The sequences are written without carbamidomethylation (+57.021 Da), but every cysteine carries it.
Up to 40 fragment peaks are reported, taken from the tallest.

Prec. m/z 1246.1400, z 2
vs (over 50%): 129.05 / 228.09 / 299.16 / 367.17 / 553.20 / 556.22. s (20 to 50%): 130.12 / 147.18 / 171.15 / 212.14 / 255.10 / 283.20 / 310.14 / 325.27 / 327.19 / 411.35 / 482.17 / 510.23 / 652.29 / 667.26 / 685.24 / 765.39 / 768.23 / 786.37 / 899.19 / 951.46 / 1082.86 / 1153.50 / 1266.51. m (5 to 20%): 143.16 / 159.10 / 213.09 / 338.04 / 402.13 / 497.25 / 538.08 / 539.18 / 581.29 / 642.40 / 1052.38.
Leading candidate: GLGVPGGASGEETLLTTWLVADGYK
Confidence: 99%
Elemental formula: C112H175N27O37 | Calculated mass: 2490.2642 Da | Matched intensity: 66% | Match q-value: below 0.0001 | Neutral mass: 2490.265 Da | Order taken from the database: G1-L2, P5-G7, A8-L14
Peak labels: 299.16: a4, 228.09: b3, 129.05: y1-H2O, 553.20: y5, 367.17: y3, 482.17: y4, 1153.50: y10, 765.39: y7, 652.29: y6, 1082.86: y21++, 171.15: b2, 1266.51: y11, 951.46: y8, 327.19: b4, 510.23: a7, 310.14: y2, 147.18: y1, 581.29: a8, 159.10: Imm-W, 143.16: a2, 538.08: b7, 1052.38: y9

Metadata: The sample comes from Salmonella phage SPN3US. The sample: material: cells; medium: M9CA medium with glucose. The proteins were cleaved with trypsin. The experiment used Orbitrap Fusion Lumos as its mass spectrometer. MS2 resolution: low (0.5 m/z tolerance).